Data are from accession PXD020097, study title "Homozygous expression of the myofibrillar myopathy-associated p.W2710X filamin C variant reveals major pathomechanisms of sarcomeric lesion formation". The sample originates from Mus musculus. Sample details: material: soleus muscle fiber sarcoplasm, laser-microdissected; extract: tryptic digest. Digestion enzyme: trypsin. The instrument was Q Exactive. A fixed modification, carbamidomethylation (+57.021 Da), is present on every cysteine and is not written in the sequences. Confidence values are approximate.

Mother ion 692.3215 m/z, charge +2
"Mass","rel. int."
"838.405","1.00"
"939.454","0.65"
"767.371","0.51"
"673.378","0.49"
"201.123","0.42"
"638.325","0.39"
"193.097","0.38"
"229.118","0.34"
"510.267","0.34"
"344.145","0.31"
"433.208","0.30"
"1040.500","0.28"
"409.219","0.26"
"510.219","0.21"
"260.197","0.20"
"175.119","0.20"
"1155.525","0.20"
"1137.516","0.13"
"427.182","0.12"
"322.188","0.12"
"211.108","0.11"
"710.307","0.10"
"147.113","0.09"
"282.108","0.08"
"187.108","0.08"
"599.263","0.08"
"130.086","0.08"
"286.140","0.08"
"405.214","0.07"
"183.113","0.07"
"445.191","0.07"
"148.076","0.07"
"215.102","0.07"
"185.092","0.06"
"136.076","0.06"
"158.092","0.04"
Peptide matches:
#1 [Formyl]-TVDTTAEQTSFR	0.80
#2 T[Formyl]VDTTAEQTSFR	0.10
Protein: Titin (Ttn, A2ASS6)
Location: 14833-14844
Protein's organism: Mus musculus
Peaks accounted for for the first candidate: 158.09 (y1-NH3); 175.12 (y1); 187.11 (internal VD-CO); 201.12 (a2); 211.11 (b2-H2O); 215.10 (internal VD); 229.12 (b2); 322.19 (y2); 344.15 (b3); 409.22 (y3); 427.18 (b4-H2O); 445.19 (b4); 510.27 (y4); 599.26 (b6-H2O); 638.33 (y5); 767.37 (y6); 838.41 (y7); 939.45 (y8); 1040.50 (y9); 1137.52 (y10-H2O); 1155.53 (y10)